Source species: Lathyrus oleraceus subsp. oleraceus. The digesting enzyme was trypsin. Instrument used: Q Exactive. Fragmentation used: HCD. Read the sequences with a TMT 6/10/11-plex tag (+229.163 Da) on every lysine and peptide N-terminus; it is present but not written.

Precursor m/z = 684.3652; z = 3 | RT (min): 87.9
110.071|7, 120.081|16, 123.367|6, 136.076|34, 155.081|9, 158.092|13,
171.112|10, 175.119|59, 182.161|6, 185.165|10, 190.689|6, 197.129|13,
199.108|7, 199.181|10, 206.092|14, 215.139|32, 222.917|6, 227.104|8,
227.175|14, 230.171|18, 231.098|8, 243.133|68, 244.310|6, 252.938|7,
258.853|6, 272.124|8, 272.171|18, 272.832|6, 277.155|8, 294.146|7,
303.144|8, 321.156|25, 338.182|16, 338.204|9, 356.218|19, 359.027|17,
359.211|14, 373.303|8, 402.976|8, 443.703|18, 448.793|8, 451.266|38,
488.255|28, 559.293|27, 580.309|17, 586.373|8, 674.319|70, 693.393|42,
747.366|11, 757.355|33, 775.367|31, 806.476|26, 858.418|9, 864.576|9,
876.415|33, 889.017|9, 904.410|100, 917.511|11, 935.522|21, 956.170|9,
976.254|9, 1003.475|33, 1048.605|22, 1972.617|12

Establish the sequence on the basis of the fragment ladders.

At charge 3+, a precursor m/z of 684.3652 gives a neutral mass of 2050.074 Da.

For the y series, read from the C-terminus and start from water plus a proton (19.018):
y1 175.119: +156.101 = R
y2 338.182: +163.063 = Y
y3 451.266: +113.084 = L/I
y4 580.309: +129.043 = E
y5 693.393: +113.084 = L/I
y6 806.476: +113.083 = L/I
y7 935.522: +129.046 = E
y8 1048.605: +113.083 = L/I
Delta (MH+ - last y): 1002.48 = unidentified residues

b ladder as read from the N-terminus, with a proton (1.007) as the base:
b1 359.211: +358.204 = E with the terminal +229.16
b2 488.255: +129.044 = E
b3 559.293: +71.038 = A
b4 674.319: +115.026 = D
b5 775.367: +101.048 = T
b6 904.410: +129.043 = E
b7 1003.475: +99.065 = V

Assigned peptide EEADTEVLEILELYR, theoretical mass 2050.067 Da. The ladders do not distinguish L from I.

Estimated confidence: confident, 99%
Fragment annotation: 136.076 -> immonium Y, 158.092 -> y(1)-NH3, 175.119 -> y(1), 199.181 -> internal IL-CO, 215.139 -> internal LE-CO, 227.175 -> internal IL, 230.171 -> whole tag, 231.098 -> internal TE, 243.133 -> internal LE, 277.155 -> internal LY, 321.156 -> y(2)-NH3, 338.182 -> y(2), 338.204 -> internal LEI-H2O, 356.218 -> internal LEI, 359.211 -> b(1), 451.266 -> y(3), 488.255 -> b(2), 559.293 -> b(3), 580.309 -> y(4), 674.319 -> b(4), 693.393 -> y(5), 757.355 -> b(5)-H2O, 775.367 -> b(5), 806.476 -> y(6), 876.415 -> a(6), 904.410 -> b(6), 917.511 -> y(7)-H2O, 935.522 -> y(7), 1003.475 -> b(7), 1048.605 -> y(8)